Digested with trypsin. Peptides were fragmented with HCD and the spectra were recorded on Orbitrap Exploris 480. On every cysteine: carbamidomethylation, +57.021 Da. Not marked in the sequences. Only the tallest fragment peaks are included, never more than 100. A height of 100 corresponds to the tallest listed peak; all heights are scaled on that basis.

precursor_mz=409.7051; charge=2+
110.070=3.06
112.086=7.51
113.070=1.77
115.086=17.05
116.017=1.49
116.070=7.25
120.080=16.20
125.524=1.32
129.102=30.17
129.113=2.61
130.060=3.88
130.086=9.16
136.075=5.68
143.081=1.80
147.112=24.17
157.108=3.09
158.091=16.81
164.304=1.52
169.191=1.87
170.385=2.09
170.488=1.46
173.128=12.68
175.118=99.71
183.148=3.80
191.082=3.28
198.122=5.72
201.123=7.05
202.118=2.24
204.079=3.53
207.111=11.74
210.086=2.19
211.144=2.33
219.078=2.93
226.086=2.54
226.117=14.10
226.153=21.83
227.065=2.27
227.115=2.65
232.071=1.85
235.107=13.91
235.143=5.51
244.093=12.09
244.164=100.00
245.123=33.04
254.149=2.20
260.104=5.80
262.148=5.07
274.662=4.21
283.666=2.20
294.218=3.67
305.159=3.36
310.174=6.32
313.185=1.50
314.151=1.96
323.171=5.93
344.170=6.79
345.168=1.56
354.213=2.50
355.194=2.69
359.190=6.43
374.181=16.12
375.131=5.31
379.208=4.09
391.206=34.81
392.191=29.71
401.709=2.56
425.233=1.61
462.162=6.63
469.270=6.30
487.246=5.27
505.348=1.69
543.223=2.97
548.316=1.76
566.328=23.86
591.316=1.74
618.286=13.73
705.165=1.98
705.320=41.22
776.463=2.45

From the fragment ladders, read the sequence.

The precursor has m/z 409.7051 and charge 2+, which gives a neutral mass of 817.396 Da.

y-ion ladder, read starting at the C-terminus, from H2O plus a proton (19.018):
y1 147.112: +128.094 = K
y2 244.164: +97.052 = P
y3 359.190: +115.026 = D
y4 487.246: +128.056 = Q
y5 618.286: +131.040 = M
y6 705.320: +87.034 = S
From the final y ion to the whole peptide (MH+): 113.08 = L/I

Peptide matched to the spectrum: ISMQDPK, computed mass 817.400 Da. Caveat: nothing in these steps tells L from I.

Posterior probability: 99%
Annotated peaks: 244.16 = y2, 705.32 = y6, 129.10 = y1-H2O, 147.11 = y1, 226.15 = y2-H2O, 618.29 = y5, 173.13 = a2, 130.09 = y1-NH3, 201.12 = b2, 462.16 = int(SMQD), 359.19 = y3, 375.13 = int(MQD), 487.25 = y4, 314.15 = b3-H2O